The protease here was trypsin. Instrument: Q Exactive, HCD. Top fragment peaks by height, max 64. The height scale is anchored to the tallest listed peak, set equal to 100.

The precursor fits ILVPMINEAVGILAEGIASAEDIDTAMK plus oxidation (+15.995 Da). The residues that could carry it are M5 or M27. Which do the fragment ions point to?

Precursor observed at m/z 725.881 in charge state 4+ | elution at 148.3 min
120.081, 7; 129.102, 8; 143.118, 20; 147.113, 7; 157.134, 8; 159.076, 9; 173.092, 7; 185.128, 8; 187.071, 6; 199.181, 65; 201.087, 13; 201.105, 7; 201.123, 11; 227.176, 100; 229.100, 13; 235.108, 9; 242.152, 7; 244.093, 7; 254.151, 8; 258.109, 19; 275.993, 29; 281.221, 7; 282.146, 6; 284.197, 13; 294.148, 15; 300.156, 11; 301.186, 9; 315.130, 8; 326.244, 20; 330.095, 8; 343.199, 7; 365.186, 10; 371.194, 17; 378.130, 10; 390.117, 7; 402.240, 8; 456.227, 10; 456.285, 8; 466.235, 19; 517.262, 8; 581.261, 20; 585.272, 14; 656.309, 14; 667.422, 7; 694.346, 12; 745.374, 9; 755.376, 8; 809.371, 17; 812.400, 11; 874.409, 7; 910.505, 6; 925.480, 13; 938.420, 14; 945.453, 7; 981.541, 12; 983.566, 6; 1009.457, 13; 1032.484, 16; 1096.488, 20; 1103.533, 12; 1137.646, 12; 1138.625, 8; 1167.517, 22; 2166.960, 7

Assigned site M27: ILVPMINEAVGILAEGIASAEDIDTAM[+15.9949]K. M27 accounts for y5 at 581.261, y10 at 1096.488 and y11 at 1167.517, which M5 cannot do.

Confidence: 0.99
Identified fragments: 129.102 y1-H2O; 147.113 y1; 157.134 int(LA-CO); 159.076 int(AS); 173.092 int(TA); 185.128 int(LA); 187.071 int(EG); 199.181 a2; 201.087 int(EA); 201.105 int(PM-CO); 227.176 b2; 229.100 int(PM); 242.152 int(GIA); 244.093 int(NE); 258.109 int(AEG); 282.146 int(EAV-H2O); 284.197 int(GIL); 294.148 y2; 300.156 int(EAV); 301.186 y3-CH4SO; 315.130 int(NEA); 326.244 b3; 343.199 int(IASA); 365.186 y3; 371.194 int(LAEG); 456.227 int(PMIN); 466.235 y4; 517.262 y5-CH4SO; 581.261 y5; 585.272 int(PMINE); 656.309 int(PMINEA); 667.422 b6; 694.346 y6; 745.374 y7-CH4SO; 809.371 y7; 910.505 b8; 938.420 y8; 945.453 y9-CH4SO; 981.541 b9; 1009.457 y9; 1032.484 y10-CH4SO; 1096.488 y10; 1137.646 b11; 1167.517 y11